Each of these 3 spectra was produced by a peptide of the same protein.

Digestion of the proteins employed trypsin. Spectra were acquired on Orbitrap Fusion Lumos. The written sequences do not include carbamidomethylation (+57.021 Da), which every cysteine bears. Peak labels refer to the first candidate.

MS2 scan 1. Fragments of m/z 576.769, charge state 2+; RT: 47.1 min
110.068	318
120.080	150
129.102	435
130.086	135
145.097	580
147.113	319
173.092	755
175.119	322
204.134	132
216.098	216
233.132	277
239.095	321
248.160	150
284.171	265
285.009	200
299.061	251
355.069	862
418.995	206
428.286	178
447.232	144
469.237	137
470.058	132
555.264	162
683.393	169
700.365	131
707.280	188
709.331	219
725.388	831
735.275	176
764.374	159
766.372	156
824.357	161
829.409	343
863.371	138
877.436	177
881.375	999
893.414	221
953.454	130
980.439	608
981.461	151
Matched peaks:
147.113,y1 +K
284.171,y2 +H
447.232,y3 +Y
709.331,y5 +FD
824.357,y6 +D
881.375,y7 +G
980.439,y8 +V
173.092,b2 +TA
129.102,y1-H2O
130.086,y1-NH3
863.371,y7-H2O
145.097,a2
110.068,imm(H)
120.080,imm(F)
Ranked matches:
1. TAVGDFDYHK	99%

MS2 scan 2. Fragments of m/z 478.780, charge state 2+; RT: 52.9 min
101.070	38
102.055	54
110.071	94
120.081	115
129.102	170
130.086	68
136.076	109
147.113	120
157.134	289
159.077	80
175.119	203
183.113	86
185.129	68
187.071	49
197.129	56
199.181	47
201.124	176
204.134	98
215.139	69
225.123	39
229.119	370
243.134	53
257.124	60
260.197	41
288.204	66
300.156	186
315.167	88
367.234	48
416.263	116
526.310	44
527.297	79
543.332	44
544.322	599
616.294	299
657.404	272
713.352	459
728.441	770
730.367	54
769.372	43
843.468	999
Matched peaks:
175.119,y1 +R
288.204,y2 +I
416.263,y3 +Q
544.322,y4 +Q
657.404,y5 +I
728.441,y6 +A
843.468,y7 +D
229.119,b2 +ID
300.156,b3 +A
526.310,y4-H2O
527.297,y4-NH3
201.124,a2
157.134,int AI-CO
159.077,int DA-CO
185.129,int AI
187.071,int DA
257.124,int QQ
101.070,imm(Q)
Ranked matches:
1. IDAIQQIR	99%

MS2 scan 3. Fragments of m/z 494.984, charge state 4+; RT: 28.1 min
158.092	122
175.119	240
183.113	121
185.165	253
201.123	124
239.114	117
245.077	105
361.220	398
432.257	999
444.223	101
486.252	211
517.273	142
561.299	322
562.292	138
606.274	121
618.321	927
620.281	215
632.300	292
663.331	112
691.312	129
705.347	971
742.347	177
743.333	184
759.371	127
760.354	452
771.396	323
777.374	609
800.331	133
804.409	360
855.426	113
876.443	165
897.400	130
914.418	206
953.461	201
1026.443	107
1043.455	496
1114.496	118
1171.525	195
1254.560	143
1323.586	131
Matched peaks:
175.119,y1 +R
361.220,y3 +SV
432.257,y4 +A
561.299,y5 +E
618.321,y6 +G
705.347,y7 +S
914.418,b8
1043.455,b9 +E
1114.496,b10 +A
1171.525,b11 +G
158.092,y1-NH3
897.400,b8-NH3
1026.443,b9-NH3
1254.560,b12-H2O
800.331,b16-NH3^2+
245.077,int DE
Ranked matches:
1. KKDPQSDDEAGTSGEASVR	99%

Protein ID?
Uncharacterized protein (g.24524, A0A1B6FXI1, Cuerna arida).

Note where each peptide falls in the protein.
KKDPQSDDEAGTSGEASVR (5-23), TAVGDFDYHK (502-511), IDAIQQIR (693-700).

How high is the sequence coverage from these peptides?
A total of 37 of 710 residues (5%).